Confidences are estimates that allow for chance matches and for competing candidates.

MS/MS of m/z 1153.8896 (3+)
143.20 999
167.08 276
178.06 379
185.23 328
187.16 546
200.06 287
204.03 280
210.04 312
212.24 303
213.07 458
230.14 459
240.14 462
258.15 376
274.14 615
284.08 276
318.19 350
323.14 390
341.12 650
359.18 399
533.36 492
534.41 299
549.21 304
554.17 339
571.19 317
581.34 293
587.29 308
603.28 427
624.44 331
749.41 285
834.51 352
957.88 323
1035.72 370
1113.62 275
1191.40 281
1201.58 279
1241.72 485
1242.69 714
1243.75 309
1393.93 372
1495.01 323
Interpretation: (+57.02)-LSTIDESGSILSDISFDKTDESLDWDSSLVK - 0.30
Explained peaks:
m/z 143.20: a1
m/z 1242.69: b12-H2O
m/z 533.36: y5
m/z 240.14: b2-H2O
m/z 230.14: a2
m/z 359.18: b3
m/z 258.15: b2
m/z 834.51: y7
m/z 1495.01: y27^2+
m/z 1243.75: b12-H2O 13C
m/z 587.29: b5
m/z 1191.40: b22-NH3^2+ or y21-H2O^2+

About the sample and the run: Peptides were generated by digestion with trypsin. Fragmentation used: HCD. The fragment scans are low resolution (about ±0.5 m/z).